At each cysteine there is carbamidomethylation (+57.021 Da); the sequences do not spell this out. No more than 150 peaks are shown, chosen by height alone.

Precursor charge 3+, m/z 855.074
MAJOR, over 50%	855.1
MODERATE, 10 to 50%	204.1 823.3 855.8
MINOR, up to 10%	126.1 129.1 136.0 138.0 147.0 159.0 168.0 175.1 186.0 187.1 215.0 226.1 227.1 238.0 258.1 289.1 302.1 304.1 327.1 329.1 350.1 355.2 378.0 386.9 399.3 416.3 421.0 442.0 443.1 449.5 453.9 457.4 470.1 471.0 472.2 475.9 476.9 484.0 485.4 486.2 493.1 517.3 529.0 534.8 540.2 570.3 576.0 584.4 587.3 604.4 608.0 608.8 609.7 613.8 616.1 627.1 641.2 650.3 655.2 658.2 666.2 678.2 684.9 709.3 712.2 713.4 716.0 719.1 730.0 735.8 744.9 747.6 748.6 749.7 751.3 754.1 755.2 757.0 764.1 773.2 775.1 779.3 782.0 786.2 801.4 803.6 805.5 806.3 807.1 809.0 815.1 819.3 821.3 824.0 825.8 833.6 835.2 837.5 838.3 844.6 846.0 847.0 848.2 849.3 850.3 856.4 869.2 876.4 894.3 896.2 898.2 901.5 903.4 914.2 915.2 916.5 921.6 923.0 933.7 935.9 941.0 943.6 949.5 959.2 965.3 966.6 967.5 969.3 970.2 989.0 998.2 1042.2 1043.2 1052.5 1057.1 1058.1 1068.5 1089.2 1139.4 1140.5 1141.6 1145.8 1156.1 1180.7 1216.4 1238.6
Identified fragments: 147.0 [y1] | 289.1 [y3] | 472.2 [y5-NH3] | 486.2 [b4] | 534.8 [b11^2] | 754.1 [b8] | 807.1 [y8] | 823.3 [b9-H2O] | 894.3 [y9] | 965.3 [y10] | 969.3 [b10] | 1052.5 [y11] | 1068.5 [b11]
Suggested sequence: REEAPGGGSQVALDGSSASACSSLAAK
Certainty: 99%
Mods: only the fixed ones
Calculated mass: 2562.1980 Da
Intensity explained: 11%
Cleavages seen: 10 of 26
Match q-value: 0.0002
Taxon: Drosophila melanogaster
Neutral mass: 2562.200 Da

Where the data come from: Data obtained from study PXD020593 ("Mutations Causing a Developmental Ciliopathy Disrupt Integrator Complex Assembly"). Organisms in this study: Drosophila melanogaster and Homo sapiens. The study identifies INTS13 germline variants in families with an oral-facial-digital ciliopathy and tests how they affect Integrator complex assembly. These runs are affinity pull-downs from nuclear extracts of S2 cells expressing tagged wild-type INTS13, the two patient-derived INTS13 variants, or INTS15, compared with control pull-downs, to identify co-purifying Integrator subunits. Recorded for this sample: strain: S2. Cleaved with trypsin. Source instrument: Orbitrap Fusion. The fragment scans are low resolution (about ±0.5 m/z).